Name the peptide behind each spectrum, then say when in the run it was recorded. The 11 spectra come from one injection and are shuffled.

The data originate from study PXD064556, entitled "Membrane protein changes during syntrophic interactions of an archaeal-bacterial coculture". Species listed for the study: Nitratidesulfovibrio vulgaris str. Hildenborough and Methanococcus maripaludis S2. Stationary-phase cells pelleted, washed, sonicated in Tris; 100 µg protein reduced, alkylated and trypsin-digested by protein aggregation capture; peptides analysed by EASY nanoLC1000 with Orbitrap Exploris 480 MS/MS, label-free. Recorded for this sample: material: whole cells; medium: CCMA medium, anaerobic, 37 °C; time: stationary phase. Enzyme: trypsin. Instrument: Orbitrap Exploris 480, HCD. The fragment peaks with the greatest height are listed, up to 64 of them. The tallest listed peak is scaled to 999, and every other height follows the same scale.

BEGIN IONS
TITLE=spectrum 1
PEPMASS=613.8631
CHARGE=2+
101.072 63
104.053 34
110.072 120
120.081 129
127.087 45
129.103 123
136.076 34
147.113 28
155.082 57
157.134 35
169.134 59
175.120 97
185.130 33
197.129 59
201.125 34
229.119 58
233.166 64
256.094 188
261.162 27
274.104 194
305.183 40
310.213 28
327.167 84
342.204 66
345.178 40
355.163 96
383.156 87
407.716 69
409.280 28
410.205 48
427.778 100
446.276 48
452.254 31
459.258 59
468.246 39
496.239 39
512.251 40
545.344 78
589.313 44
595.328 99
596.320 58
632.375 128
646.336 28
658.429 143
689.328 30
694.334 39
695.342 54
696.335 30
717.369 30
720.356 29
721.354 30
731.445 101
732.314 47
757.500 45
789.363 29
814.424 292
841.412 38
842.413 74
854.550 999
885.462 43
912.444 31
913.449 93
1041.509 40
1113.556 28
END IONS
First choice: GDTVPVLVLSAR (near certain)
Peak assignments:
- 175.12: y1
- 256.09: b3-18
- 274.10: b3
- 310.21: internal PVL
- 355.16: b4-18
- 409.28: internal VPVL
- 427.78: y8(2+)
- 446.28: y4
- 545.34: y5
- 658.43: y6
- 757.50: y7
- 854.55: y8
Probable second peptide in the scan: LFAEHSFDAVMHFSAK (3+, m/z 612.96): y1 147.11, b2 261.16, y3 305.18, y4 452.25, y5 589.31, y6 720.36
RT (min): 31.1

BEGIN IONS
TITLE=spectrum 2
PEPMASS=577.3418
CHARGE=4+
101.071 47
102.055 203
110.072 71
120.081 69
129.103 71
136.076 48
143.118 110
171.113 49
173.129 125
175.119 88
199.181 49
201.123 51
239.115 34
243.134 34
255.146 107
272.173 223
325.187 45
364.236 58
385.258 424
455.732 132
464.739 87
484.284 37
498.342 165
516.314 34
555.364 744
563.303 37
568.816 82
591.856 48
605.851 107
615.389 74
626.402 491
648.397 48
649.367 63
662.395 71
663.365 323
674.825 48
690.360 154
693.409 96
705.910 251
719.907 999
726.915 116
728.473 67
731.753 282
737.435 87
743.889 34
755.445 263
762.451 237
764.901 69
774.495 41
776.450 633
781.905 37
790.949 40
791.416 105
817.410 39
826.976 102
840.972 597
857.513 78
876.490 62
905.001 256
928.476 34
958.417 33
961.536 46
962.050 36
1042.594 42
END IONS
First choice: IDGRDTTTVRPILIEAGILPR (near certain)
Peak assignments:
- 102.06: E immonium
- 143.12: internal GI-28
- 171.11: internal GI
- 175.12: y1
- 201.12: a2
- 243.13: internal IE
- 255.15: y2-17
- 272.17: y2
- 385.26: y3
- 498.34: y4
- 555.36: y5
- 626.40: y6
- 663.37: b12(2+)
- 693.41: y19(3+)
- 719.91: b13(2+)
- 731.75: y20(3+)
- 737.44: y7-18
- 755.45: y7
- 774.50: y14(2+)
- 776.45: b14(2+)
- 840.97: b15(2+)
- 876.49: b16(2+)
- 905.00: b17(2+)
- 961.54: b18(2+)
RT (min): 34.3

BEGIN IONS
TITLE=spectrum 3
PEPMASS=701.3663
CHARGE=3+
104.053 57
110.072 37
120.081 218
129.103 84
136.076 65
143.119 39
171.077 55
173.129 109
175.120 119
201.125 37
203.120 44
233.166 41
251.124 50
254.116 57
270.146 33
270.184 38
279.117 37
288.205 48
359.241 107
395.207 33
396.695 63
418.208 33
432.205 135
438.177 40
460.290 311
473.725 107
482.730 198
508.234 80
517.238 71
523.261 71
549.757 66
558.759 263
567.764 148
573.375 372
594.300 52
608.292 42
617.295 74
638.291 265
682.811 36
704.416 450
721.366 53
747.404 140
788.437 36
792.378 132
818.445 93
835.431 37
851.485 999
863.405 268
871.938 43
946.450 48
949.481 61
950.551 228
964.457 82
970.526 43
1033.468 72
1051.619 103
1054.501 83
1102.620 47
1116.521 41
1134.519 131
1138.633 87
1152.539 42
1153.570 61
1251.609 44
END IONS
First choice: SIGHQDPGATSTVFMLTALR (near certain)
Peak assignments:
- 104.05: M immonium
- 110.07: H immonium
- 120.08: F immonium
- 173.13: a2
- 175.12: y1
- 201.13: b2
- 251.12: internal FM-28
- 279.12: internal FM
- 288.21: y2
- 359.24: y3
- 395.21: b4
- 432.21: b9(2+)
- 438.18: internal GHQD
- 460.29: y4
- 473.73: b10-18(2+)
- 482.73: b10(2+)
- 517.24: b11-18(2+)
- 523.26: b5
- 567.76: b12-18(2+)
- 573.38: y5
- 617.30: b13-18(2+)
- 638.29: b6
- 704.42: y6
- 792.38: b8
- 851.49: y7
- 863.41: b9
- 946.45: b10-18
- 950.55: y8
- 964.46: b10
- 1033.47: b11-18
- 1051.62: y9
- 1134.52: b12-18
- 1138.63: y10
- 1152.54: b12
- 1251.61: b13
RT (min): 35.9

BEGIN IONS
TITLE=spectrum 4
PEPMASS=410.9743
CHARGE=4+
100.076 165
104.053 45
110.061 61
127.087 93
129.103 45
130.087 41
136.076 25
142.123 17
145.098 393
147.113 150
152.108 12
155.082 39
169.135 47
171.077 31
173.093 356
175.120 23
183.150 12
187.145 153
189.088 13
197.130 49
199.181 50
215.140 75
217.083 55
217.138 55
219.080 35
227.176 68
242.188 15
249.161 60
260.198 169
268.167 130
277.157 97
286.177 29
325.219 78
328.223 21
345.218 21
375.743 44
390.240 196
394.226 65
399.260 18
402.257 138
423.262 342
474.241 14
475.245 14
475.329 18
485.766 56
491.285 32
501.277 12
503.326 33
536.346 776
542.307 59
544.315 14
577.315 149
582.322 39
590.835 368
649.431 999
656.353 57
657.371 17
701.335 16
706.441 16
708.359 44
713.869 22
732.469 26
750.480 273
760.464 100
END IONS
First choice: LTDMPLLRPEHYR (near certain)
Peak assignments:
- 104.05: M immonium
- 136.08: Y immonium
- 175.12: y1
- 187.15: a2
- 197.13: b2-18
- 215.14: b2
- 394.23: y9(3+)
- 475.25: y3
- 485.77: y7(2+)
- 542.31: y8(2+)
- 582.32: y9-17(2+)
- 590.84: y9(2+)
- 656.35: y10(2+)
- 701.34: y5
- 713.87: y11(2+)
Probable second peptide in the scan: ATILYIK (2+, m/z 411.26): y1 147.11, b2 173.09, y2 260.20, b3 286.18, b4 399.26, y3 423.26, y4 536.35, y5 649.43, y6 750.48
RT (min): 24.1

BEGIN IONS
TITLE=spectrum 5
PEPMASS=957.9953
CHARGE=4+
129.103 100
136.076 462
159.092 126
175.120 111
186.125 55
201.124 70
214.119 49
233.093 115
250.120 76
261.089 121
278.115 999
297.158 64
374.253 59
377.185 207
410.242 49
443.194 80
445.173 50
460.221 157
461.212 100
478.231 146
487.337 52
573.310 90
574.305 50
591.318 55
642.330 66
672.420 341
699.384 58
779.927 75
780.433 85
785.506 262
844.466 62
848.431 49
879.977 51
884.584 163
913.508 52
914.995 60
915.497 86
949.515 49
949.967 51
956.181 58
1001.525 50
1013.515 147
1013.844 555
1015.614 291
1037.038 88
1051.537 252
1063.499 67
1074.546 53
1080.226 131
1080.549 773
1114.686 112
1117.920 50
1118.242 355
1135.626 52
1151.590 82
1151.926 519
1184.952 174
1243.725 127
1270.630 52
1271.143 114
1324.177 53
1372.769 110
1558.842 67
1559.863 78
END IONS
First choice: YNVTLSLGDGLRPGAGADAGDAAQWEEVMVLGQLAKR (near certain)
Peak assignments:
- 136.08: Y immonium
- 159.09: W immonium
- 175.12: y1
- 186.13: internal NV-28
- 201.12: internal VT
- 214.12: internal NV
- 250.12: a2
- 261.09: b2-17
- 278.12: b2
- 374.25: y3
- 377.19: b3
- 445.17: internal WEE
- 460.22: b4-18
- 478.23: b4
- 487.34: y4
- 573.31: b5-18
- 591.32: b5
- 672.42: y6
- 779.93: y13(2+)
- 780.43: y13(2+) iso1
- 785.51: y7
- 915.00: y16(2+)
- 915.50: y16(2+) iso1
- 1013.52: y30(3+)
- 1015.61: y9
- 1080.23: y32(3+)
- 1114.69: y10
- 1117.92: y33(3+)
- 1151.59: y34(3+)
- 1243.73: y11
- 1270.63: y25(2+)
- 1372.77: y12
- 1558.84: y13
RT (min): 43.7

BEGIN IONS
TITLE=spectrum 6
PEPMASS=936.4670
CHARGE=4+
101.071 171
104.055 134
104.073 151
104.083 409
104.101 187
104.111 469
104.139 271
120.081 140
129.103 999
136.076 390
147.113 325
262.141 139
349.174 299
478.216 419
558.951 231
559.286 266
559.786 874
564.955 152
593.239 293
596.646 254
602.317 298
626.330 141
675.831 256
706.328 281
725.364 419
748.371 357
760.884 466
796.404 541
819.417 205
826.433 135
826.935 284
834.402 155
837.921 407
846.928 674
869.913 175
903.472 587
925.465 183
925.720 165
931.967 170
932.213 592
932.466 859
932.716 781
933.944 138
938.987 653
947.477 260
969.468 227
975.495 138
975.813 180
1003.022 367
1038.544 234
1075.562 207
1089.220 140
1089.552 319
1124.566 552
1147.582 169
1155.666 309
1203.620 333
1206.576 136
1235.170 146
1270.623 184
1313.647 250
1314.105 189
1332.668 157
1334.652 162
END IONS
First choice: RAFRETLEDTMVAATLAQAGDYEGAKQILDESDK (near certain)
Peak assignments:
- 101.07: Q immonium
- 104.06: M immonium
- 120.08: F immonium
- 129.10: y1-18
- 136.08: Y immonium
- 147.11: y1
- 262.14: y2
- 349.17: y3
- 478.22: y4
- 559.79: b9(2+)
- 564.96: b15(3+)
- 593.24: y5
- 602.32: y11(2+)
- 626.33: b17(3+)
- 675.83: b11(2+)
- 706.33: y6
- 725.36: b12(2+)
- 748.37: y13(2+)
- 760.88: b13(2+)
- 796.40: b14(2+)
- 819.42: y7
- 834.40: y15(2+)
- 837.92: b15-18(2+)
- 846.93: b15(2+)
- 869.91: y16(2+)
- 903.47: b16(2+)
- 931.97: precursor-18(4+)
- 932.21: precursor-17(4+)
- 932.47: precursor-17(4+) iso1
- 932.72: precursor-17(4+) iso2
- 933.94: y17(2+)
- 938.99: b17(2+)
- 947.48: y8
- 969.47: y18(2+)
- 975.50: b27(3+)
- 1003.02: b18(2+)
- 1038.54: b19(2+)
- 1075.56: y9
- 1089.22: b30(3+)
- 1089.55: b30(3+) iso1
- 1124.57: b21(2+)
- 1147.58: y22(2+)
- 1203.62: y11
- 1270.62: b23(2+)
- 1332.67: y12
- 1334.65: b25(2+)
RT (min): 42.8

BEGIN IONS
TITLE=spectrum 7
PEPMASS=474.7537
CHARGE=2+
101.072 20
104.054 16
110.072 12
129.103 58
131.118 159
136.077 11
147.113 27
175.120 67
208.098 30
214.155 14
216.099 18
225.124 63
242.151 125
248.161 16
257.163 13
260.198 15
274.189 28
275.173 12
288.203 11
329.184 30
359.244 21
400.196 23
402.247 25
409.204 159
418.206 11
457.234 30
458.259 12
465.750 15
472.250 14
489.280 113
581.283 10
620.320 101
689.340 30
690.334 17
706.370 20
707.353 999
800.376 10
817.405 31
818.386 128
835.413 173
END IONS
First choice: IQSMSQVR (near certain)
Peak assignments:
- 101.07: Q immonium
- 104.05: M immonium
- 175.12: y1
- 214.16: a2
- 216.10: internal QS
- 225.12: b2-17
- 242.15: b2
- 257.16: y2-17
- 274.19: y2
- 329.18: b3
- 402.25: y3
- 409.20: y7-18(2+)
- 418.21: y7(2+)
- 465.75: precursor-18(2+)
- 472.25: y4-17
- 489.28: y4
- 620.32: y5
- 689.34: y6-18
- 690.33: y6-17
- 707.35: y6
- 817.41: y7-18
- 818.39: y7-17
- 835.41: y7
RT (min): 11.2

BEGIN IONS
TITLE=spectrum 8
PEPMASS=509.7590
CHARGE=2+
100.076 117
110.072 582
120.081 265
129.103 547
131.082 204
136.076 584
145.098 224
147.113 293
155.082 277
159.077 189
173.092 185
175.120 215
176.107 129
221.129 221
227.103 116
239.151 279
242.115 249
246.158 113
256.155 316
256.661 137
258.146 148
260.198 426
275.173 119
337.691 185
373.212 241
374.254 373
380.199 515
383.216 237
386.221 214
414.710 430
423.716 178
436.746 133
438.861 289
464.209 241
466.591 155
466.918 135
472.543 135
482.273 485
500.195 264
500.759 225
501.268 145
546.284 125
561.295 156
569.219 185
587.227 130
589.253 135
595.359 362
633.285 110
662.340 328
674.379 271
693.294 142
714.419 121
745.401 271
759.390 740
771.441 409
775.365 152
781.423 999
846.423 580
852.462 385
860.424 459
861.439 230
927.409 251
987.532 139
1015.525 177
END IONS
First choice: ATSPTDADLK (near certain)
Peak assignments:
- 129.10: y1-18
- 145.10: a2
- 147.11: y1
- 155.08: b2-18
- 173.09: b2
- 242.12: b3-18
- 260.20: y2
- 380.20: y7(2+)
- 414.71: y8-18(2+)
- 423.72: y8(2+)
- 561.30: y5
- 662.34: y6
- 759.39: y7
- 846.42: y8
Probable second peptide in the scan: VRPEIADAYHARK (3+, m/z 509.28): y3 374.25, b4 482.27, b5 595.36, y5 674.38, b7 781.42, b8 852.46, b9 1015.53
RT (min): 10.7

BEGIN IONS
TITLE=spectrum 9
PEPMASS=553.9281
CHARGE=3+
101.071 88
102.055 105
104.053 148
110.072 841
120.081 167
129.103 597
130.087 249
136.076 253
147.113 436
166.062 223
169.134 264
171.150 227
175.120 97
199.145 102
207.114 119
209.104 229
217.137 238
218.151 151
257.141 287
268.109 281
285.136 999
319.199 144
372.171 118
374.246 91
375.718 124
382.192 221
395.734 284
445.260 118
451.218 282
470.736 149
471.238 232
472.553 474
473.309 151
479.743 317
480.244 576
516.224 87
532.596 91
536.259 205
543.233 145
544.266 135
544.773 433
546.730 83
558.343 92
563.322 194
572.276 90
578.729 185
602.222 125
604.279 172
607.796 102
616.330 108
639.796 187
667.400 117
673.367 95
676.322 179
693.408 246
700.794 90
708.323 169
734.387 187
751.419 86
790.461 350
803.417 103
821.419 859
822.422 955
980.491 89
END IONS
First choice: LMHAYDDM(ox)GHVNIK (near certain)
Peak assignments:
- 104.05: M immonium
- 110.07: H immonium
- 129.10: y1-18
- 130.09: y1-17
- 136.08: Y immonium
- 147.11: y1
- 217.14: a2
- 374.25: y3
- 382.19: b3
- 472.55: y12(3+)
- 473.31: y4
- 532.60: precursor-64(3+)
- 572.28: y10-64(2+)
- 604.28: y10(2+)
- 607.80: y11-64(2+)
- 639.80: y11(2+)
- 667.40: y6
- 676.32: y12-64(2+)
- 700.79: b12(2+)
- 708.32: y12(2+)
- 980.49: y9-64
Probable second peptide in the scan: FHSGNPFTAK (2+, m/z 553.28): y2 218.15, b2 285.14, y3 319.20, b3 372.17, b5 543.23, y5 563.32, y7 734.39, y8 821.42
RT (min): 15.1

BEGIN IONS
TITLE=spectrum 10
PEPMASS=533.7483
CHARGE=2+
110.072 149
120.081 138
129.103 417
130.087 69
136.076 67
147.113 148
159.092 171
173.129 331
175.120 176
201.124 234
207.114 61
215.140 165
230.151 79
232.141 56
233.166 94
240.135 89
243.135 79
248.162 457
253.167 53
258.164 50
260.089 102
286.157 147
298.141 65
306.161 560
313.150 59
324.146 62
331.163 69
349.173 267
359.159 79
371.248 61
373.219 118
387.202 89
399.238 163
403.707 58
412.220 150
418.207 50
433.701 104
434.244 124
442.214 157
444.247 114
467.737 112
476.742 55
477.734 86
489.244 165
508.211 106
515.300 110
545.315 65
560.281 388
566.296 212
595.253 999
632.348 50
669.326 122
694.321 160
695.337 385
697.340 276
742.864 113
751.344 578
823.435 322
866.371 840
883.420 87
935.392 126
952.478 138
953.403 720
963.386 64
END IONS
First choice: LSDGVSSDMR (near certain)
Peak assignments:
- 173.13: a2
- 175.12: y1
- 201.12: b2
- 260.09: internal SDG
- 298.14: b3-18
- 306.16: y2
- 331.16: internal GVSS
- 359.16: internal SDGV
- 595.25: y5
- 694.32: y6
- 751.34: y7
- 866.37: y8
- 935.39: y9-18
- 953.40: y9
RT (min): 13.3

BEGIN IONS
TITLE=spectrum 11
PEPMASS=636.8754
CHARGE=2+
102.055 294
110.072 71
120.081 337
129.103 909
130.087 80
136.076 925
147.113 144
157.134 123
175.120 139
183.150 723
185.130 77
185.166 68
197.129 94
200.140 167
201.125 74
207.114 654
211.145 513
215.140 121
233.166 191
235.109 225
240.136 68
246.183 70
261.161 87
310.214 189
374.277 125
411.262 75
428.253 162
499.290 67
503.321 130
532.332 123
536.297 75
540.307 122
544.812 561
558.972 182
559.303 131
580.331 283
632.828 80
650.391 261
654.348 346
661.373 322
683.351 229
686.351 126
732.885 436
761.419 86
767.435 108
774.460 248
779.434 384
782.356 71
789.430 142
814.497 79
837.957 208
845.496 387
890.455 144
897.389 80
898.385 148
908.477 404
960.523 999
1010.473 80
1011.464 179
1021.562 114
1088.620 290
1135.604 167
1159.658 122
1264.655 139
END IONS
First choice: IAKDAIEMLLR (near certain)
Peak assignments:
- 102.06: E immonium
- 157.13: a2
- 175.12: y1
- 185.13: b2
- 428.25: b4
- 499.29: b5
- 532.33: y4
- 536.30: y9-17(2+)
- 544.81: y9(2+)
- 580.33: y10(2+)
- 661.37: y5
- 774.46: y6
- 845.50: y7
- 960.52: y8
- 1088.62: y9
- 1159.66: y10
Probable second peptide in the scan: YAPIVTENLEEFEKVK (3+, m/z 637.01): y1 147.11, b2 235.11, y2 246.18, y3 374.28, y4 503.32, y5 650.39, y6 779.43, y7 908.48, y8 1021.56, y9 1135.60, y10 1264.66
RT (min): 32.7